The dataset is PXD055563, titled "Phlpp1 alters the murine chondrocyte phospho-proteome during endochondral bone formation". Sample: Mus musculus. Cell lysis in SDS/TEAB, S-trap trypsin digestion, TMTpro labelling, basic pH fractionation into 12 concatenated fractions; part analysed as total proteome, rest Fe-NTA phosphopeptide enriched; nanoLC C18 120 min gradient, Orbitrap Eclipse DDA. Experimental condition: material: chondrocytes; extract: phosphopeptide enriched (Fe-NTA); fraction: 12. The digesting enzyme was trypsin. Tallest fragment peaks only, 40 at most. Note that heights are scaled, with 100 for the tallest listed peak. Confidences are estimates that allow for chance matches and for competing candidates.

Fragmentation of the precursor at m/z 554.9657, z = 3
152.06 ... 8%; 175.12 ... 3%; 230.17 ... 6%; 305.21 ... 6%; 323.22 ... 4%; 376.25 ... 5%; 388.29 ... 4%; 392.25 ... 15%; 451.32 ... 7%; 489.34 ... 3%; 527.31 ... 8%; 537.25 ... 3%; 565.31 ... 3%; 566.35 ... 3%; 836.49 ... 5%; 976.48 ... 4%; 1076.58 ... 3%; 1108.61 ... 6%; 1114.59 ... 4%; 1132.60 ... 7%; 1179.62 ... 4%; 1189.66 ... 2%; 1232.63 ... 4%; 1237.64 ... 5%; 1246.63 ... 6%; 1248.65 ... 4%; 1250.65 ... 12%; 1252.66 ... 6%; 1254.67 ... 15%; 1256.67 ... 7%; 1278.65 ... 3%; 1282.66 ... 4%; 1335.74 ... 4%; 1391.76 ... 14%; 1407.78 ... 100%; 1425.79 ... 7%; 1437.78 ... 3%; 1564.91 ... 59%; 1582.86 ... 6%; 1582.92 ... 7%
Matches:
#1 (tmtpro)-ALGNS(ph)NRDK(tmtpro): 90%
Mods: a TMTpro tag on the N-terminus, phosphorylation on S5 and a TMTpro tag on K9 | Molecular formula: C54[13C]14H118N17[15N]4O24P | Theoretical neutral mass: 1661.8747 Da | Precursor mass error: +0.3 ppm | Intensity explained: 10% | Bonds covered: 5 of 8 | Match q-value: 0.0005 | Organism: Mus musculus | Order not shown by the fragments: G3-S5, N6-R7
Peak assignments:
cleaved tag	305.21
b1	376.25
y1	451.32
b2	489.34
y2	566.35
y4	836.49
y7-H3PO4	1076.58
b8-H3PO4	1114.59
y8-H3PO4	1189.66